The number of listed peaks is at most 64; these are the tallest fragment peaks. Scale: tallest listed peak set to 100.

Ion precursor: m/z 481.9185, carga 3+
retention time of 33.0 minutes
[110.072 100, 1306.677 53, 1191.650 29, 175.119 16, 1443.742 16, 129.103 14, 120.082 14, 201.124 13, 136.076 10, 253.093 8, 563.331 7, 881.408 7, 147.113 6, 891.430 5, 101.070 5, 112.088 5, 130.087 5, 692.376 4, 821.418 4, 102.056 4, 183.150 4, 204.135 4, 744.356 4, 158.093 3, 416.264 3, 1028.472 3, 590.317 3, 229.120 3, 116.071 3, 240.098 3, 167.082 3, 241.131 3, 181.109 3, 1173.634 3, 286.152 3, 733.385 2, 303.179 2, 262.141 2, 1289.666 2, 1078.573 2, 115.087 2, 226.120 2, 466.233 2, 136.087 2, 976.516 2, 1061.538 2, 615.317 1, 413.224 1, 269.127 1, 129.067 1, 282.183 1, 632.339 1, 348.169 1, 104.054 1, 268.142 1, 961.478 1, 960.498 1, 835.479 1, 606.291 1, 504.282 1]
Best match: HDLTREEFLQR
Confidence: 0.99
PTMs: none; Chemical formula: C62H98N20O20; Bond coverage: 9 of 10; Measured neutral mass: 1442.734 Da
Identified fragments:
110.07 → immonium H
1306.68 → y10
1191.65 → y9
175.12 → y1
1443.74 → precursor
120.08 → immonium F
201.12 → internal DL-28
253.09 → b2
563.33 → y4
881.41 → b7
101.07 → immonium Q
112.09 → immonium R-17
692.38 → y5
821.42 → y6
102.06 → immonium E
158.09 → y1-17
416.26 → y3
229.12 → internal DL
1173.63 → y9-18
286.15 → y2-17
303.18 → y2
1078.57 → y8
1061.54 → y8-17
348.17 → b3-18
960.50 → y7-17

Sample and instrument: Experimental condition: material: cell pellet. Proteins were cut into peptides with trypsin. The instrument in this experiment was Q Exactive.